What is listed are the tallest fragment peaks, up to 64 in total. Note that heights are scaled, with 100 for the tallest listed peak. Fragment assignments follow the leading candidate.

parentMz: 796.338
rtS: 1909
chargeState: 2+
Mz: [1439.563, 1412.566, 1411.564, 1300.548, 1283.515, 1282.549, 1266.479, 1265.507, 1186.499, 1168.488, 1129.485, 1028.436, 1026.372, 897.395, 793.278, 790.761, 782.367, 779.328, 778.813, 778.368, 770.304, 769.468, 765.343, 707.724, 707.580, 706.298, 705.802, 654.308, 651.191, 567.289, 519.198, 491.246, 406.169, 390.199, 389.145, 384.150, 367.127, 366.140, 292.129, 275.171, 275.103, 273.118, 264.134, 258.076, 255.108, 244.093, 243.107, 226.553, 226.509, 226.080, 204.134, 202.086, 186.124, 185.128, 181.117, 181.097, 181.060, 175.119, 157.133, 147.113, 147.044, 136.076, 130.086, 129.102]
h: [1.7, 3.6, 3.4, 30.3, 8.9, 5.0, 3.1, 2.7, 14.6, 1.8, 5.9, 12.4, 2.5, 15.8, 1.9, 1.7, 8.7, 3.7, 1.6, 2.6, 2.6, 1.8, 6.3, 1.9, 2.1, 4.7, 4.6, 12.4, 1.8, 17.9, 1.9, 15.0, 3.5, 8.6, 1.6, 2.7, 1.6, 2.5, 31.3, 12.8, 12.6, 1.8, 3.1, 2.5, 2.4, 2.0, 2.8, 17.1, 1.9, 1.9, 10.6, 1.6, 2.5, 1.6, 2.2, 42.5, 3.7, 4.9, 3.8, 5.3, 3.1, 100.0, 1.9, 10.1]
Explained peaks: 147.113 is y1+ +K, 204.134 is y2+ +G, 275.171 is y3+ +A, 390.199 is y4+ +D, 491.246 is y5+ +T, 654.308 is y6+ +Y, 782.367 is y7+ +Q, 897.395 is y8+ +D, 1028.436 is y9+ +M, 1129.485 is y10+ +T, 1186.499 is y11+ +G, 1300.548 is y12+ +N, 292.129 is b2+ +YQ, 406.169 is b3+ +N, 129.102 is y1-H2O+, 130.086 is y1-NH3+, 186.124 is y2-H2O+, 765.343 is y7-NH3+, 1168.488 is y11-H2O+, 1283.515 is y12-NH3+, 705.802 is y13-H2O++, 706.298 is y13-NH3++, 275.103 is b2-NH3+, 389.145 is b3-NH3+, 793.278 is b7-NH3+, 264.134 is a2+, 243.107 is internal QN, 244.093 is internal DQ, 255.108 is internal NGT-H2O, 273.118 is internal NGT, 136.076 is imm Y
Candidate peptides:
- YQNGTMDQYTDAGK (confidence 99%)
Modified residues: none
Elemental formula: C66H98N18O26S
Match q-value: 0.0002
Protein: Zn-dependent protease-like protein (Ferpe_1908, H9UEL4)
Protein positions: 35-48

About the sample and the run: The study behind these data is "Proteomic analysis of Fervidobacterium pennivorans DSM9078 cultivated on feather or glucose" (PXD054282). Sample: Fervidobacterium pennivorans DSM 9078. Conditions of this sample: strain: DSM 9078; genome: CP003260. Digestion was done with trypsin. Spectrometer: Orbitrap Exploris 480.